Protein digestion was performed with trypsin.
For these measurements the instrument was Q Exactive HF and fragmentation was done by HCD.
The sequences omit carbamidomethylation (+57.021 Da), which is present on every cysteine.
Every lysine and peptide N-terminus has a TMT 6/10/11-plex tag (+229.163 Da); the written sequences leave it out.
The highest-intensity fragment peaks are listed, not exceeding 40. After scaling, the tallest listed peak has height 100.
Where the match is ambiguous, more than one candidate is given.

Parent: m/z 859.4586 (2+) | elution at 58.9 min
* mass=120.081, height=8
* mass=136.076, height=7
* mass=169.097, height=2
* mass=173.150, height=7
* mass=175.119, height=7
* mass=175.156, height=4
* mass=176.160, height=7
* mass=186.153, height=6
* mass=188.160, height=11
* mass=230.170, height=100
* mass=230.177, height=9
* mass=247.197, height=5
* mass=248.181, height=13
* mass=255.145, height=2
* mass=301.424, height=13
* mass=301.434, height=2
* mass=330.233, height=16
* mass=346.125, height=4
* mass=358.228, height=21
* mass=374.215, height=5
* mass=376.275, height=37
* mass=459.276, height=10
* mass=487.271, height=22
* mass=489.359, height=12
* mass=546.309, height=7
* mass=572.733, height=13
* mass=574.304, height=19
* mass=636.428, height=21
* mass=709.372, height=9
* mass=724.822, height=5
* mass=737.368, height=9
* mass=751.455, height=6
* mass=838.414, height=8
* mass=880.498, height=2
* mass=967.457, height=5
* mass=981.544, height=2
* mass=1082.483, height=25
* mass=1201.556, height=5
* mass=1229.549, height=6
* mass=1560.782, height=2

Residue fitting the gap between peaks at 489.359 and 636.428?
The separation is 147.069, consistent with phenylalanine (F) at residue mass 147.068.

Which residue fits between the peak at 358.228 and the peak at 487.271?
The residue matching the gap of 129.043 is glutamate (E), residue mass 129.043.

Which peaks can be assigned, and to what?
y1 +K at 376.275, y2 +I at 489.359, y3 +F at 636.428, y4 +D at 751.455, y5 +E at 880.498, y6 +T at 981.544, b1 +Q at 358.228, b2 +E at 487.271, b3 +S at 574.304, b4 +Y at 737.368, b5 +T at 838.414, b6 +E at 967.457, b7 +D at 1082.483, b8 +F at 1229.549, a1 at 330.233, a2 at 459.276, a3 at 546.309, a4 at 709.372, a8 at 1201.556, internal-TED at 346.125, F immonium at 120.081, Y immonium at 136.076, whole tag at 230.170

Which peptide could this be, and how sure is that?
QESYTEDFIK
ID confidence: high